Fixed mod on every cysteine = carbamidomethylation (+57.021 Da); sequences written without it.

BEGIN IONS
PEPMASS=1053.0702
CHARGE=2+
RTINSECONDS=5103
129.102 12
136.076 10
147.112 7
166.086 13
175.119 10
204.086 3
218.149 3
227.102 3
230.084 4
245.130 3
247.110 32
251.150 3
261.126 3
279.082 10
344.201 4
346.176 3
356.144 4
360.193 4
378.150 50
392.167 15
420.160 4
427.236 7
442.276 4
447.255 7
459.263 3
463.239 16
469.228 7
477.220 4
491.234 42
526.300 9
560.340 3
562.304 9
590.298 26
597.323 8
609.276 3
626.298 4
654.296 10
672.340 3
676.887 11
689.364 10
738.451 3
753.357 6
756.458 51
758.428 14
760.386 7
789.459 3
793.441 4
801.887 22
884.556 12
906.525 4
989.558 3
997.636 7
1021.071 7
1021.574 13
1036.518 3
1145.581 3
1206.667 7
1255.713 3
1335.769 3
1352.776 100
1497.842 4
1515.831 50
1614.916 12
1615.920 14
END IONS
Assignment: VM(+15.99)MLVYPEELKPVLTQAK
Certainty: 98%
Other contenders: none found
PTMs: oxidation on M2 | Formula: C96H161N21O27S2 | Intensity explained: 82% | Backbone bonds with an ion: 13 of 17 | Protein match: Telomere-associated protein RIF1 (RIF1, Q5UIP0) | Protein positions: 942-959 | Organism: Homo sapiens | Residues whose order the peaks leave open: V1-M2, P12-V13, T15-Q16
Peaks accounted for: 147.112 = y1 +K, 218.149 = y2 +A, 447.255 = y4 +TQ, 560.340 = y5 +L, 756.458 = y7 +PV, 884.556 = y8 +K, 997.636 = y9 +L, 1255.713 = y11 +EE, 1352.776 = y12 +P, 676.887 = y12(2+), 1515.831 = y13 +Y, 758.428 = y13(2+), 1614.916 = y14 +V, 247.110 = b2 +VM(+15.99), 378.150 = b3 +M, 491.234 = b4 +L, 590.298 = b5 +V, 753.357 = b6 +Y, 129.102 = y1-H2O, 738.451 = y7-H2O, 1497.842 = y13-H2O, 427.236 = b4-CH4SO, 526.300 = b5-CH4SO, 689.364 = b6-CH4SO, 463.239 = a4, 562.304 = a5, 1021.071 = precursor-CH4SO(2+), 227.102 = internal-PE, 245.130 = internal-ML, 279.082 = internal-M(+15.99)M, 344.201 = internal-MLV, 356.144 = internal-PEE, 360.193 = internal-VYP, 392.167 = internal-M(+15.99)ML, 469.228 = internal-PEEL, 597.323 = internal-PEELK, 136.076 = imm(Y), 1021.574 = precursor-CH4SO(2+) 13C, 1615.920 = y14 13C

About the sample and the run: Material from Homo sapiens was analysed. The sample: run type: fraction series; strain: HEK293; material: cells; dose: 1 mg peptide; fraction: 04. Cleavage enzyme: trypsin. Fragmentation used: HCD.